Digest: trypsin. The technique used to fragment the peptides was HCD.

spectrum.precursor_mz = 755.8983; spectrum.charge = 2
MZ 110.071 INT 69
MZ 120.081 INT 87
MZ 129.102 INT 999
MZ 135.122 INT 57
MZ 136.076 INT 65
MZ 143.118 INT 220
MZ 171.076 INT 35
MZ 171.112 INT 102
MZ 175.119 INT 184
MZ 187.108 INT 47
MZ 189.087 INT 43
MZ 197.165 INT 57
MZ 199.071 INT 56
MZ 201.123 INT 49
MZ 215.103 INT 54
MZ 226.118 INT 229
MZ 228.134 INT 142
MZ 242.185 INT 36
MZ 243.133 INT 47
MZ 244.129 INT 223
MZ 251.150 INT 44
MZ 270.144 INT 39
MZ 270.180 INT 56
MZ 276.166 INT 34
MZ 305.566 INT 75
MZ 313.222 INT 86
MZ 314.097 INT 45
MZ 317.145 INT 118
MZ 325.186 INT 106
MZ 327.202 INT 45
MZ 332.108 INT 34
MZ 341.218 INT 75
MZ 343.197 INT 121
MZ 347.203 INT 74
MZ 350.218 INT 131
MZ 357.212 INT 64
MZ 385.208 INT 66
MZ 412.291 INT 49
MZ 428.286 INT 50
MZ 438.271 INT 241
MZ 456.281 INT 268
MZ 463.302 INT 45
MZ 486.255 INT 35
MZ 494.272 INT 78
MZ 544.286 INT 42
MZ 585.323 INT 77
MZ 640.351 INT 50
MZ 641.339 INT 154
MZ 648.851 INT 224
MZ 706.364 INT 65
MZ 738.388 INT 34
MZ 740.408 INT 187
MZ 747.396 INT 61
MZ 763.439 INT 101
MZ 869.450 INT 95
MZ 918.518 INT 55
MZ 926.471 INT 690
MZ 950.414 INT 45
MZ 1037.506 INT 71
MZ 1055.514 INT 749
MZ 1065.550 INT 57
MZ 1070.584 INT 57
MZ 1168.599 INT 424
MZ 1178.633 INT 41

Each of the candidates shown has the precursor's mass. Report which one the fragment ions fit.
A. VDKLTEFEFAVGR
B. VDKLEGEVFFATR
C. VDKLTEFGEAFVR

Answer: B

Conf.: 0.99
Peak identities:
120.081 imm(F)
175.119 y(1)
187.108 a(2)
215.103 b(2)
242.185 int(KL)
243.133 int(LE)
244.129 int(DK)
276.166 y(2)
325.186 b(3)-H2O
343.197 b(3)
347.203 y(3)
357.212 int(DKL)
428.286 a(4)
438.271 b(4)-H2O
456.281 b(4)
486.255 int(DKLE)
494.272 y(4)
585.323 b(5)
641.339 y(5)
648.851 y(11)^2
706.364 y(12)^2
740.408 y(6)
869.450 y(7)
926.471 y(8)
1037.506 y(9)-H2O
1055.514 y(9)
1168.599 y(10)